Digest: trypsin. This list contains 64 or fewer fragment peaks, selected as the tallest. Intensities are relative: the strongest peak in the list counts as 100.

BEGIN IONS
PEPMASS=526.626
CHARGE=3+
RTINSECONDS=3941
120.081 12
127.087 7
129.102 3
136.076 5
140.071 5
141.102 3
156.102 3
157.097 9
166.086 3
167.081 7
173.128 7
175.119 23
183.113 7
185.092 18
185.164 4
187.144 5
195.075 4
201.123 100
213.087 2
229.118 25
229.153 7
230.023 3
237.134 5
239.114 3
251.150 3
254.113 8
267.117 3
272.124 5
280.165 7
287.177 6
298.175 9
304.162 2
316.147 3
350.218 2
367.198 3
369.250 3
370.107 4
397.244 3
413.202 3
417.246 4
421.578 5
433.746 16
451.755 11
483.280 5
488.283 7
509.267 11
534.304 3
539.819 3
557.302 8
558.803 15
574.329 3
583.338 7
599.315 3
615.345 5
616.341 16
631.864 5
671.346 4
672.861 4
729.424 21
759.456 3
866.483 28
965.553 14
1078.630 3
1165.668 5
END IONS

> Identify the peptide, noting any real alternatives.
DLSPSIVHLQALER
Certainty: firm, 99%
Next best: -

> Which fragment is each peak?
175.119 → y1
304.162 → y2
417.246 → y3
488.283 → y4
616.341 → y5
729.424 → y6
866.483 → y7
433.746 → y7^2
965.553 → y8
483.280 → y8^2
1078.630 → y9
539.819 → y9^2
1165.668 → y10
583.338 → y10^2
631.864 → y11^2
421.578 → y11^3
229.118 → b2
316.147 → b3
413.202 → b4
599.315 → y5-NH3
574.329 → y10-H2O^2
201.123 → a2
157.097 → SP-CO internal
167.081 → SP-H2O internal
185.092 → SP internal
237.134 → VH internal
251.150 → HL internal
254.113 → SPS-H2O internal
272.124 → SPS internal
280.165 → LSP-H2O internal
298.175 → LSP internal
350.218 → IVH internal
397.244 → PSIV internal
534.304 → PSIVH internal